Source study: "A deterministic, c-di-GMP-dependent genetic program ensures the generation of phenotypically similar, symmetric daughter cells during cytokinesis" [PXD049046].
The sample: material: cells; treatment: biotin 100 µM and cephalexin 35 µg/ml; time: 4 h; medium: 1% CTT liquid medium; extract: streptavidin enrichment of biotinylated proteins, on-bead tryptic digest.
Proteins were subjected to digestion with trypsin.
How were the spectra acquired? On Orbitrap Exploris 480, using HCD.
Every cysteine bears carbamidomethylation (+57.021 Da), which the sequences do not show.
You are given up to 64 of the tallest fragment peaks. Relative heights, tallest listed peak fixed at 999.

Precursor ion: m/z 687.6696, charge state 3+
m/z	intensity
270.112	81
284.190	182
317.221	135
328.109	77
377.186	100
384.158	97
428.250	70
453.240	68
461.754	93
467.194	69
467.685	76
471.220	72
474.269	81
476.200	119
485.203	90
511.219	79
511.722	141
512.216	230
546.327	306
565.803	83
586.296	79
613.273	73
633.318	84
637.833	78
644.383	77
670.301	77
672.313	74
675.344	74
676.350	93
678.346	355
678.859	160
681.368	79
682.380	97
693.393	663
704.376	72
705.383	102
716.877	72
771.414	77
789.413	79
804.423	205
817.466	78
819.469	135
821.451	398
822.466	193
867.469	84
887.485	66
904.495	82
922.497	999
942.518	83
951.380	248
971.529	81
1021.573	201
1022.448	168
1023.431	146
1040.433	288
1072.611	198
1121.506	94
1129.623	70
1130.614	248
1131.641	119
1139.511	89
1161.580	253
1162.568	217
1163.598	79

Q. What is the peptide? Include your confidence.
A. YGYQTGPDSAVTQFTQVAK
Match probability: 99%

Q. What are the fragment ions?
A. 317.221 is y3, 546.327 is y5, 693.393 is y6, 821.451 is y7, 922.497 is y8, 461.754 is y8^2, 1021.573 is y9, 633.318 is y18^3, 384.158 is b3, 512.216 is b4, 613.273 is b5, 1040.433 is b10, 1139.511 is b11, 428.250 is y4-NH3, 804.423 is y7-NH3, 904.495 is y8-H2O, 453.240 is y8-NH3^2, 951.380 is b9-H2O, 1121.506 is b11-H2O, 270.112 is int GPD, 377.186 is int TQF